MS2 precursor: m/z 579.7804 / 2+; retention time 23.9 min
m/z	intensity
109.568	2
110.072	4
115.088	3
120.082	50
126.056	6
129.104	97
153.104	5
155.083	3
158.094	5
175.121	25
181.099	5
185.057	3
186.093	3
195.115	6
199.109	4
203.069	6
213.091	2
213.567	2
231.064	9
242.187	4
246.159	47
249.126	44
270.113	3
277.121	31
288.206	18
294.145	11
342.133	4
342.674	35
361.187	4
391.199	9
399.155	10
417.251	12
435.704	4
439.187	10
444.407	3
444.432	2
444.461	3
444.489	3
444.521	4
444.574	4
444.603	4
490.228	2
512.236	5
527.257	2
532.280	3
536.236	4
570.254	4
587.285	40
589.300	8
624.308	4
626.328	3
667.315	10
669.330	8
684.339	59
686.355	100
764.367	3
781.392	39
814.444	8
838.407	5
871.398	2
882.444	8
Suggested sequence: FETPPPEDAR
Probability: 0.90
PTMs: none | Calculated monoisotopic mass: 1157.5353 Da | Precursor error: +9.4 ppm | Explained intensity: 56% | Cleavages seen: 8 of 9 | Precursor neutral mass: 1157.546 Da | Residues whose order the peaks leave open: F1-E2
Labelled peaks:
  175.121 y1
  246.159 y2
  361.187 y3
  490.228 y4
  587.285 y5
  294.145 y5++
  684.339 y6
  342.674 y6++
  781.392 y7
  391.199 y7++
  882.444 y8
  277.121 b2
  669.330 b6
  158.094 y1-NH3
  570.254 y5-NH3
  667.315 y6-NH3
  764.367 y7-NH3
  249.126 a2
  181.099 TP-H2O internal
  195.115 PP internal
  199.109 TP internal
  342.133 PED internal
  439.187 PPED internal
  120.082 imm F

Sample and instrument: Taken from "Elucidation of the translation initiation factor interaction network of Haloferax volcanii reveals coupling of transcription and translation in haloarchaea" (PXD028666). Sample: Haloferax volcanii. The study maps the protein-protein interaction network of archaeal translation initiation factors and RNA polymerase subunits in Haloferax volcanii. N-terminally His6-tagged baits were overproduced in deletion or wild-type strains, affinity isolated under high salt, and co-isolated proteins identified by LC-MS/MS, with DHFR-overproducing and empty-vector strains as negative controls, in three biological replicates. Nickel-chelating Sepharose affinity eluates dialyzed, trypsin digested, C18 desalted; nanoLC on 50 cm C18 column, Orbitrap Velos Pro, data-dependent CID or HCD MS/MS; Proteome Discoverer SEQUEST search. Experimental condition: material: cytoplasmic extract, nickel affinity eluate; extract: His6-tag co-affinity isolation, tryptic digest. enzyme=trypsin. Spectra from LTQ Orbitrap Velos, fragmentation method HCD.